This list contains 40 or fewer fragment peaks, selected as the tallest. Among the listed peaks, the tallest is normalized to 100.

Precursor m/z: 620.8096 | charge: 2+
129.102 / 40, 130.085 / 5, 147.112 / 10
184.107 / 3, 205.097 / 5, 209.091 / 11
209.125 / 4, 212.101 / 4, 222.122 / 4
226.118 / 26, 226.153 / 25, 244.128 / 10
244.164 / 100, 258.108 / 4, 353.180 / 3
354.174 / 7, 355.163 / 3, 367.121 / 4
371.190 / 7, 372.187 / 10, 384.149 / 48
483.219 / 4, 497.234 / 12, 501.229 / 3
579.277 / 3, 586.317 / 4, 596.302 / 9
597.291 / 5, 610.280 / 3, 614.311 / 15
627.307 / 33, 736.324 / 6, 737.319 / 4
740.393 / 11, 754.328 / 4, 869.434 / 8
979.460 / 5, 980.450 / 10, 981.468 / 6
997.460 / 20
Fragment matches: 129.102 (y1-H2O), 130.085 (y1-NH3), 147.112 (y1), 184.107 (internal PN-CO), 212.101 (internal PN), 226.118 (b2-H2O), 226.153 (y2-H2O), 244.128 (b2), 244.164 (y2), 258.108 (internal QE), 353.180 (internal QEL-H2O), 354.174 (b3-H2O), 355.163 (b3-NH3), 371.190 (internal QEL), 372.187 (b3), 384.149 (internal PNGD), 483.219 (b4-H2O), 501.229 (b4), 586.317 (a5), 596.302 (b5-H2O), 597.291 (b5-NH3), 610.280 (y6-NH3), 614.311 (b5), 627.307 (y6), 740.393 (y7), 869.434 (y8), 997.460 (b9)
Likeliest peptide: DKQELPNGDPK [almost certain]
Molecular formula: C52H85N15O20
Calculated monoisotopic mass: 1239.6095 Da
Precursor mass error: -3.9 ppm
Matched intensity: 84%
From protein: Protein naked cuticle homolog 2 (NKD2, Q969F2)
Position in protein: 45-55
Species: Homo sapiens
Order taken from the database: D1-K2, P6-D9

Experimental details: organism=Homo sapiens. Proteins were digested with trypsin. MS/MS fragmentation: HCD.